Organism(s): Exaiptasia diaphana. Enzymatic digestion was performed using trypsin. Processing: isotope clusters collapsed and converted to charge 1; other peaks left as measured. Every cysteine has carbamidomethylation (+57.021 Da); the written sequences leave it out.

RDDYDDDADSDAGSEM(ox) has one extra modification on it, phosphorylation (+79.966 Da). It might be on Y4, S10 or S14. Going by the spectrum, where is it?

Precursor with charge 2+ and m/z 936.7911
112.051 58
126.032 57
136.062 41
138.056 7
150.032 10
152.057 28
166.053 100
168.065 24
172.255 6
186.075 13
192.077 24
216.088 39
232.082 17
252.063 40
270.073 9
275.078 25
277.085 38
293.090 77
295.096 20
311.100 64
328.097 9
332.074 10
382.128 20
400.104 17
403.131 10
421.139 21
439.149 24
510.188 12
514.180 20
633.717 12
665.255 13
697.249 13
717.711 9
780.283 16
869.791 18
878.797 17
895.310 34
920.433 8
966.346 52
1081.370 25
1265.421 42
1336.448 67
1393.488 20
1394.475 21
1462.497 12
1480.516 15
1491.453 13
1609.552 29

The ions y3 at 382.128, y4 at 439.149 and b13 at 1491.453 fit S10 and not S14. Take b7 at 895.310, b8 at 966.346 and b9 at 1081.370: this evidence fits S10 and not Y4. site: S10 | peptide: RDDYDDDADS(ph)DAGSEM(ox).

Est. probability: 99%
Peaks accounted for: 166.053 -> y1; 277.085 -> y2-H2O; 295.096 -> y2; 382.128 -> y3; 421.139 -> y4-H2O; 439.149 -> y4; 510.188 -> y5; 665.255 -> b5; 697.249 -> b13-H3PO4++; 717.711 -> b12++; 780.283 -> b6; 895.310 -> b7; 966.346 -> b8; 1081.370 -> b9; 1265.421 -> b11-H3PO4; 1336.448 -> b12-H3PO4; 1393.488 -> b13-H3PO4; 1394.475 -> b13-H3PO4 iso1; 1480.516 -> b14-H3PO4; 1491.453 -> b13; 1609.552 -> b15-H3PO4